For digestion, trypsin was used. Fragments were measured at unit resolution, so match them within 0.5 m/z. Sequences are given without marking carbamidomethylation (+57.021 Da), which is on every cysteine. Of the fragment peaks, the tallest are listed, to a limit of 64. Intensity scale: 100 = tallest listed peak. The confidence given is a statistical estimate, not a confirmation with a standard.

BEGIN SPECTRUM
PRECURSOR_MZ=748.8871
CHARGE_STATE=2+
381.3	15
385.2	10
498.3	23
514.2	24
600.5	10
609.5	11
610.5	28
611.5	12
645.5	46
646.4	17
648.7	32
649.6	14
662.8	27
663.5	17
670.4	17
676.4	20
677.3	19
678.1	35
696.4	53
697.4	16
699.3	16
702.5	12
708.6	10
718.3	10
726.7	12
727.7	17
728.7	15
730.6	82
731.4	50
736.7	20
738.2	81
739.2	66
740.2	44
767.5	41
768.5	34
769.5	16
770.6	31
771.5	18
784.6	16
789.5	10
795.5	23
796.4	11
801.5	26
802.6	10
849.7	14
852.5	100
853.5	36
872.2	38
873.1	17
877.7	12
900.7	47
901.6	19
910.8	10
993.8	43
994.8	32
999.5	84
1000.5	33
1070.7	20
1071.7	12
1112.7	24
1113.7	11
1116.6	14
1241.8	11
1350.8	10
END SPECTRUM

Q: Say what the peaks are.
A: [(381.3, "y(3)"), (696.4, "y(6)"), (795.5, "y(7)"), (852.5, "y(8)"), (999.5, "y(9)"), (1112.7, "y(10)"), (1241.8, "y(11)"), (678.1, "y(12)^2"), (385.2, "b(4)"), (498.3, "b(5)"), (645.5, "b(6)"), (702.5, "b(7)"), (801.5, "b(8)"), (1116.6, "b(11)"), (1350.8, "b(13)"), (646.4, "b(6) 13C"), (697.4, "y(6) 13C"), (796.4, "y(7) 13C"), (802.6, "b(8) 13C"), (853.5, "y(8) 13C"), (1000.5, "y(9) 13C"), (1113.7, "y(10) 13C")]

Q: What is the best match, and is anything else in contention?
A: AALELFGVDEASFK
Match confidence: 0.99
Competing matches: none close

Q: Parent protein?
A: Phosphodiesterase (CHLRE_07g342350v5, A0A2K3DKM3), residues 38 to 51.